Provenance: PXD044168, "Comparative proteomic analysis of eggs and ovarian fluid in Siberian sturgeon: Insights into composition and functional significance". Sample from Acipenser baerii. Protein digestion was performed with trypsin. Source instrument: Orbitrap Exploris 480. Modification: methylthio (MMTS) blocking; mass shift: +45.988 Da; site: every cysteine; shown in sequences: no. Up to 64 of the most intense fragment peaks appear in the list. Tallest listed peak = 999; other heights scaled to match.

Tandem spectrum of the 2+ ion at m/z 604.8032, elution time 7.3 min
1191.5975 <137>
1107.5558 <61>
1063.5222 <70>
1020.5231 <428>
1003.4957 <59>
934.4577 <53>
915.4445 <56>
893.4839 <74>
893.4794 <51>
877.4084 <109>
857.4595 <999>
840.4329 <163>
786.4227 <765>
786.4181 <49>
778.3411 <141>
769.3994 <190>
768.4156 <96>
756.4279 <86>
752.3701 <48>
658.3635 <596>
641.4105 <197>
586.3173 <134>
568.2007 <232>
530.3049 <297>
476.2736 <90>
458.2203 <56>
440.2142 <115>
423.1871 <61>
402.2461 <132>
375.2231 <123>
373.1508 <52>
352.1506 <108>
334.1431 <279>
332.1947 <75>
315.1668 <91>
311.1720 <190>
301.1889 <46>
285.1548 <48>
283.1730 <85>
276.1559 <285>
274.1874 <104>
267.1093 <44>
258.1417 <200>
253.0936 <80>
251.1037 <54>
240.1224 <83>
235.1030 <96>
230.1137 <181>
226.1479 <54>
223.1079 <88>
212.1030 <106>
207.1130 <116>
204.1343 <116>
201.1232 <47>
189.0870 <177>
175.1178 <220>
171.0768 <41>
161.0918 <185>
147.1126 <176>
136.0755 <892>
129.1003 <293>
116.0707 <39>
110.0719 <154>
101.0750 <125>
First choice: TSYAQQQQVR
Assignment confidence: 99%
Modified residues: none | Formula: C50H81N17O18 | Mass error: -2.2 ppm | Intensity explained: 56% | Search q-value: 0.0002 | Measured neutral mass: 1207.592 Da | Order not fixed by the main ion series: none
Peak annotations:
* 175.1178 = y1
* 274.1874 = y2
* 402.2461 = y3
* 530.3049 = y4
* 658.3635 = y5
* 786.4227 = y6
* 857.4595 = y7
* 1020.5231 = y8
* 1107.5558 = y9
* 189.0870 = b2
* 352.1506 = b3
* 423.1871 = b4
* 769.3994 = y6-NH3
* 840.4329 = y7-NH3
* 1003.4957 = y8-NH3
* 171.0768 = b2-H2O
* 334.1431 = b3-H2O
* 161.0918 = a2
* 223.1079 = internal SY-CO
* 251.1037 = internal SY
* 136.0755 = imm. Y